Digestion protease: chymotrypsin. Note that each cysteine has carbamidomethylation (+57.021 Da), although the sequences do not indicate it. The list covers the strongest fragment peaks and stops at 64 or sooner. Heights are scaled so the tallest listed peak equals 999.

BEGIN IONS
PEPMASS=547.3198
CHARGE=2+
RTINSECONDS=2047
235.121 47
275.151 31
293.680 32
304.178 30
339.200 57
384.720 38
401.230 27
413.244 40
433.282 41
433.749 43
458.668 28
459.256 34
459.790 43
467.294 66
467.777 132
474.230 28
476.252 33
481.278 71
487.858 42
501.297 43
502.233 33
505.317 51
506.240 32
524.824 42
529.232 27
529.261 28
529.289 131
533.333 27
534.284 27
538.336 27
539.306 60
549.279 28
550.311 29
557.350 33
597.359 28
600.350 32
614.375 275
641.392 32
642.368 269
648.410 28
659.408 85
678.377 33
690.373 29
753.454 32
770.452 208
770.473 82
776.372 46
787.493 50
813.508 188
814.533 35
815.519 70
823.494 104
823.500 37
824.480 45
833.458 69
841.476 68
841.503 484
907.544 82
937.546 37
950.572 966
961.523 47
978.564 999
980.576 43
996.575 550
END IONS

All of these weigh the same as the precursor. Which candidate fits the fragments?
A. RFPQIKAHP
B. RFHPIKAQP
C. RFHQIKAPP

Choose A, RFPQIKAHP. Matched b and y fragment ions: 7 for A, 2 for B and 2 for C.

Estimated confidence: confident, 99%
Annotation:
ion	m/z
y2-H2O	235.12
b2	304.18
internal-PQI	339.20
b3	401.23
b8-NH3++	481.28
a4	501.30
b4	529.29
internal-PQIKA	538.34
a5	614.38
b5	642.37
b6	770.47
a7	813.51
b7-H2O	823.49
b7-NH3	824.48
b7	841.50
a8	950.57
b8	978.56